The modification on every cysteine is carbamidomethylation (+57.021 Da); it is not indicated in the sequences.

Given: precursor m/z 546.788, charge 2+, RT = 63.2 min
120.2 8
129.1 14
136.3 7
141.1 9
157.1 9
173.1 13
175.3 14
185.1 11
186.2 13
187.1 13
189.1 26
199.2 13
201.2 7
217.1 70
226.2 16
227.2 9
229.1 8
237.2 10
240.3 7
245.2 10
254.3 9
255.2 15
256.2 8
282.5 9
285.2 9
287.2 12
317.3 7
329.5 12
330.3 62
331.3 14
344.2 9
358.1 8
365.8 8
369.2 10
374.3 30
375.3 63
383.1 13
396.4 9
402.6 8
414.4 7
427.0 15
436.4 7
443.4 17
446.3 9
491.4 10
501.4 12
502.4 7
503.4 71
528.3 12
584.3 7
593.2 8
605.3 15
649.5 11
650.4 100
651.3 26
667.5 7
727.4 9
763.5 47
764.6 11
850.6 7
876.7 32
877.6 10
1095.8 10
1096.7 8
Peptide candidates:
1. SELLFGAAER, probability 99%
PTMs: none
Calculated mass: 1091.5611 Da
Backbone bonds with an ion: 7 of 9
Precursor neutral mass: 1091.561 Da
Stretches of unproven order: S1-E2, A8-E9
Peak identities: F immonium = 120.2, y1-H2O+ = 157.1, y1+ = 175.3, a2+ = 189.1, b2-H2O+ = 199.2, b2+ = 217.1, b3+ = 330.3, y3+ = 375.3, b4+ = 443.4, y4+ = 446.3, y5+ = 503.4, y6+ = 650.4, y6+ isotope = 651.3, y7+ = 763.5, y7+ isotope = 764.6, y8+ = 876.7, y8+ isotope = 877.6

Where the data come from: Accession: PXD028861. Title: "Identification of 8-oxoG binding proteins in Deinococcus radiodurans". Sample: Deinococcus radiodurans R1 = ATCC 13939 = DSM 20539. Cleavage enzyme: trypsin. Acquired with HCD fragmentation. MS2 resolution: low (0.5 m/z tolerance).